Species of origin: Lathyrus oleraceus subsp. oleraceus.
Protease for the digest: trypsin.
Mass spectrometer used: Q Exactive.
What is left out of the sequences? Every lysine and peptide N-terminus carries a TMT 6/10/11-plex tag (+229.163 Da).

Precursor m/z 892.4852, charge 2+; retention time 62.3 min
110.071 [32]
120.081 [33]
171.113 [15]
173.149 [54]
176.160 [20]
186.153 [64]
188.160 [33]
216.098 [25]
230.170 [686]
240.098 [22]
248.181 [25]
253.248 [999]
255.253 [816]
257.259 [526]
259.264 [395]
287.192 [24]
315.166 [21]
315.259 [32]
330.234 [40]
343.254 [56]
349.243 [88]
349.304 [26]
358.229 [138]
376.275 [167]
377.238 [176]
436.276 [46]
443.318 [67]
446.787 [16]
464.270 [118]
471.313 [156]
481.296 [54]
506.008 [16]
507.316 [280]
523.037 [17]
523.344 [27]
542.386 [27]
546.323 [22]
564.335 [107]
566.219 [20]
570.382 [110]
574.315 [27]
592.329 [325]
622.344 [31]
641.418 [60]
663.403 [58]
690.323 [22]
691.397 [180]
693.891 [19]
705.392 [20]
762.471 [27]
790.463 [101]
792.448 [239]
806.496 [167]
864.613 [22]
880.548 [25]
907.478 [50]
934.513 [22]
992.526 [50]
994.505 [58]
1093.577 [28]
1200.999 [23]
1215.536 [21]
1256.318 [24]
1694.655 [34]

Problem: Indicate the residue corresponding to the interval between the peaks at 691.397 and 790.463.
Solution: Gap: 99.066 | Match: valine (V) | Residue mass: 99.068

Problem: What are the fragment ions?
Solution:
m/z 376.275: y1
m/z 507.316: y2
m/z 622.344: y3
m/z 792.448: y5
m/z 907.478: y6
m/z 994.505: y7
m/z 1093.577: y8
m/z 377.238: b1
m/z 464.270: b2
m/z 592.329: b3
m/z 691.397: b4
m/z 790.463: b5
m/z 992.526: b7
m/z 574.315: b3-H2O
m/z 349.243: a1
m/z 436.276: a2
m/z 564.335: a3
m/z 663.403: a4
m/z 762.471: a5
m/z 315.166: internal SQV
m/z 120.081: immonium F
m/z 230.170: cleaved tag

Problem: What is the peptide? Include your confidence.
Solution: FSQVVSN[+0.9840]GLDMK (99%)

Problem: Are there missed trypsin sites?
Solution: None were missed.

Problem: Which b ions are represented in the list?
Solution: b1, b2, b3, b4, b5 and b7.

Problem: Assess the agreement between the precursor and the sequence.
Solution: Computed m/z 892.4869, giving -1.9 ppm error.

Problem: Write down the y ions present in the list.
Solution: y1, y2, y3, y5, y6, y7 and y8.